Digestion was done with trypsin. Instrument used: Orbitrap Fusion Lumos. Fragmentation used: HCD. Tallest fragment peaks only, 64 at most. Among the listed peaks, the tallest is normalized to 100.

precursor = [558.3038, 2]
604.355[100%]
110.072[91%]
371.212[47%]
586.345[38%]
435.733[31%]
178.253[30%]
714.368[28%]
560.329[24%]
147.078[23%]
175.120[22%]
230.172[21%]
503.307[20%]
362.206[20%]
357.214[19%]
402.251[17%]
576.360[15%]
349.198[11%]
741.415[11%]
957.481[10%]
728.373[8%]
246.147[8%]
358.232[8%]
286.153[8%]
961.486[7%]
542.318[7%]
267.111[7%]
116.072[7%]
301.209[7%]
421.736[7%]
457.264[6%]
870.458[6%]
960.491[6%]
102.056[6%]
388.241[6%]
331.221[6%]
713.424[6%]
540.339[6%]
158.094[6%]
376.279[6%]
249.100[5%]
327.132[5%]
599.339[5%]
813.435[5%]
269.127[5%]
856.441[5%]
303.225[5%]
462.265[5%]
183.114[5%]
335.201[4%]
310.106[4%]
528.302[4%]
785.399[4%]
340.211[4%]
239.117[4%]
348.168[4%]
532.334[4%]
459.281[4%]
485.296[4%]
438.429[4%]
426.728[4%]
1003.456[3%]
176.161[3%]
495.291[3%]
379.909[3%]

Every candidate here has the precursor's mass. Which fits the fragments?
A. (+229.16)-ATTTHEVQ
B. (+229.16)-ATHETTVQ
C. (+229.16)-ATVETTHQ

A

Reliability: confident
Fragment matches:
* 102.056 = imm E
* 110.072 = imm H
* 147.078 = y1
* 230.172 = cleaved tag
* 239.117 = int TH
* 246.147 = y2
* 249.100 = int HE-H2O
* 267.111 = int HE
* 301.209 = b1
* 362.206 = b5-H2O²⁺
* 371.212 = b5²⁺
* 426.728 = b6-H2O²⁺
* 435.733 = b6²⁺
* 485.296 = b3-H2O
* 503.307 = b3
* 576.360 = a4
* 586.345 = b4-H2O
* 604.355 = b4
* 713.424 = a5
* 741.415 = b5
* 870.458 = b6